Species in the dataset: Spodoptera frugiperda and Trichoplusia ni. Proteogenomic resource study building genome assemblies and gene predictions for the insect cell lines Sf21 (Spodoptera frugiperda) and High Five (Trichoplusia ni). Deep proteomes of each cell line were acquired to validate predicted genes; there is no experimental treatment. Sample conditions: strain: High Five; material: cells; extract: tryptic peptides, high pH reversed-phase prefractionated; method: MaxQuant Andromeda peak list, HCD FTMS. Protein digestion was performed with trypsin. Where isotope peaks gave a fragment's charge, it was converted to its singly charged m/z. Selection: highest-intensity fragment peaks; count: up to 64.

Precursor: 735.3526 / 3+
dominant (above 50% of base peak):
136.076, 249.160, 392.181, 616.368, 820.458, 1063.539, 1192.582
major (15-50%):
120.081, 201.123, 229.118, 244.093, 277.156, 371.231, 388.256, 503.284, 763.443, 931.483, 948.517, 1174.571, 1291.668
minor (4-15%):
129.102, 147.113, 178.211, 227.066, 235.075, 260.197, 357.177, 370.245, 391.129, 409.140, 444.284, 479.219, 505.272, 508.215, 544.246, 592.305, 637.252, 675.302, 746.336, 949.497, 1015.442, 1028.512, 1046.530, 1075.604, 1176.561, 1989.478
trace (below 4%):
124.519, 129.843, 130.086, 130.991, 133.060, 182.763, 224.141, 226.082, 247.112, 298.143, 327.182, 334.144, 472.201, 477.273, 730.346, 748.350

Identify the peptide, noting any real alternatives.
LYDISSSM(ox)VEDQGFLDQLK (prob. 99%)

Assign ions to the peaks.
* 820.458 = y7
* 392.181 = b3
* 249.160 = a2
* 1063.539 = y9
* 616.368 = y5
* 1192.582 = y10
* 136.076 = imm(Y)
* 503.284 = y4
* 763.443 = y6
* 1174.571 = y10-H2O
* 931.483 = y8-NH3
* 244.093 = internal DQ
* 277.156 = b2
* 201.123 = internal IS
* 229.118 = internal DI
* 1291.668 = y11
* 388.256 = y3
* 120.081 = imm(F)
* 948.517 = y8
* 371.231 = y3-NH3
* 147.113 = y1
* 357.177 = internal LDQ
* 260.197 = y2
* 235.075 = internal SM(ox)
* 409.140 = internal SSSM(ox)
* 129.102 = y1-H2O
* 505.272 = b4
* 1046.530 = y9-NH3
* 592.305 = b5
* 370.245 = y3-H2O
* 477.273 = a4
* 748.350 = b7-H2O
* 334.144 = internal SM(ox)V
* 472.201 = internal VEDQ
* 247.112 = internal M(ox)V
* 130.086 = y1-NH3

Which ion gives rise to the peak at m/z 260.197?
The annotation at m/z 260.197 is y2, which stands for the last 2 residues (LK), charge 1+.